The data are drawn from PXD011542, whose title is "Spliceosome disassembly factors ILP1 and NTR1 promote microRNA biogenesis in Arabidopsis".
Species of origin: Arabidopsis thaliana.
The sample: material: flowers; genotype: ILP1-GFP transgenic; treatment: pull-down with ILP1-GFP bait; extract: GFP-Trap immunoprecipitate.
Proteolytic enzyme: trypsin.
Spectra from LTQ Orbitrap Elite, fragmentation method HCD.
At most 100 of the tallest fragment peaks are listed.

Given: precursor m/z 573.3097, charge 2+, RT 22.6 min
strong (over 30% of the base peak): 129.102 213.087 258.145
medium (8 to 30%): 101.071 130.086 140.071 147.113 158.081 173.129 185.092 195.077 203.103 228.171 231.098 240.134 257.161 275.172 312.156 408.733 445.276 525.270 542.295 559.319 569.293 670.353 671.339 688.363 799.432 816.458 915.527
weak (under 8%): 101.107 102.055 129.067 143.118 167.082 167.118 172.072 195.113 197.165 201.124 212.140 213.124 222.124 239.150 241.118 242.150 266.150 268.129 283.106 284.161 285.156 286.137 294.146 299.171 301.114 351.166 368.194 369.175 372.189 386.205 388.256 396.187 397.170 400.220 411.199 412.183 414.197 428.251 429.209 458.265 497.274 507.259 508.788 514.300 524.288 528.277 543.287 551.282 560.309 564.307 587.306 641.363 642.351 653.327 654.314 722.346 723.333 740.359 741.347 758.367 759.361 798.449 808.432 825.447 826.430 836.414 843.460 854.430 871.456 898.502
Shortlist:
  ETVKENGLQK	very high
Theoretical neutral mass: 1144.6088 Da; Matched intensity: 72%; Bond coverage: 9 of 9; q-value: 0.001; Neutral mass: 1144.605 Da; Stretches of unproven order: none
Ion assignments: 101.071 = immonium Q; 101.107 = immonium K; 102.055 = a1; 129.102 = y1-H2O; 130.086 = y1-NH3; 147.113 = y1; 172.072 = int NG; 173.129 = int TV-CO; 201.124 = int TV; 203.103 = a2; 213.087 = b2-H2O; 228.171 = int VK; 231.098 = b2; 242.150 = int LQ; 257.161 = y2-H2O; 258.145 = y2-NH3; 275.172 = y2; 283.106 = int ENG-H2O; 285.156 = int NGL; 299.171 = int GLQ; 301.114 = int ENG; 312.156 = b3-H2O; 372.189 = int KEN; 388.256 = y3; 400.220 = y7-NH3(2+); 408.733 = y7(2+); 414.197 = int ENGL; 428.251 = y4-NH3; 429.209 = int KENG; 445.276 = y4; 458.265 = b4; 508.788 = y9(2+); 542.295 = y5-NH3; 559.319 = y5; 564.307 = precursor-H2O(2+); 569.293 = b5-H2O; 587.306 = b5; 670.353 = y6-H2O; 671.339 = y6-NH3; 688.363 = y6; 740.359 = b7-H2O; 741.347 = b7-NH3; 758.367 = b7; 798.449 = y7-H2O; 799.432 = y7-NH3; 816.458 = y7; 843.460 = a8; 854.430 = b8-NH3; 871.456 = b8; 898.502 = y8-NH3; 915.527 = y8